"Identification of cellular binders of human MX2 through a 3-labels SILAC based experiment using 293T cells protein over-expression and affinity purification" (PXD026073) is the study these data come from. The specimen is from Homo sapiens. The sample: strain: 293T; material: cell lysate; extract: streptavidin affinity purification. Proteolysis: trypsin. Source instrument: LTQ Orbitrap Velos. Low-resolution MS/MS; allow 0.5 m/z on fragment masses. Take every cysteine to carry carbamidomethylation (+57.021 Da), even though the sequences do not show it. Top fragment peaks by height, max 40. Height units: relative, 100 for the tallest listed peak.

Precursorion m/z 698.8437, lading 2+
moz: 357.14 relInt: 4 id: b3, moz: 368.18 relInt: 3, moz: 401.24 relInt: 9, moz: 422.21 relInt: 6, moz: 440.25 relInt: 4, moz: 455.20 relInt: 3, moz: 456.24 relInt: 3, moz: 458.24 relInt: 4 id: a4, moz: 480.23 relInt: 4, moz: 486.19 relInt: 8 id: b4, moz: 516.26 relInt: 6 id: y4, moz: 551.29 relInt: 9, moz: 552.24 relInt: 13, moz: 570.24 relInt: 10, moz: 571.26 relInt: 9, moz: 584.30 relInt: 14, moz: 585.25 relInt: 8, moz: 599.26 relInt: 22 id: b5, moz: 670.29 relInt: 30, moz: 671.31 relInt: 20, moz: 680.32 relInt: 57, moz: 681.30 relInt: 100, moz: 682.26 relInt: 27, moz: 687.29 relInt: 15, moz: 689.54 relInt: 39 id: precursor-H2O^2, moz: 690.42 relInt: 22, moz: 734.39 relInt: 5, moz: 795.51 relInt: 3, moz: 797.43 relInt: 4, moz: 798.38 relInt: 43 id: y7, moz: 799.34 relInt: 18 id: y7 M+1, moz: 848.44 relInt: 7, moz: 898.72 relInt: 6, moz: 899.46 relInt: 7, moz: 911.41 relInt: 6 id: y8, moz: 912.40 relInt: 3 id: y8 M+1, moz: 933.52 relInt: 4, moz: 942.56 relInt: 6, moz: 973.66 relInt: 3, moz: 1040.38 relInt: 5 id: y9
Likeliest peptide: NELEIPGQYDGR[Label:13C(6)] 0.55
Neutral mass: 1395.673 Da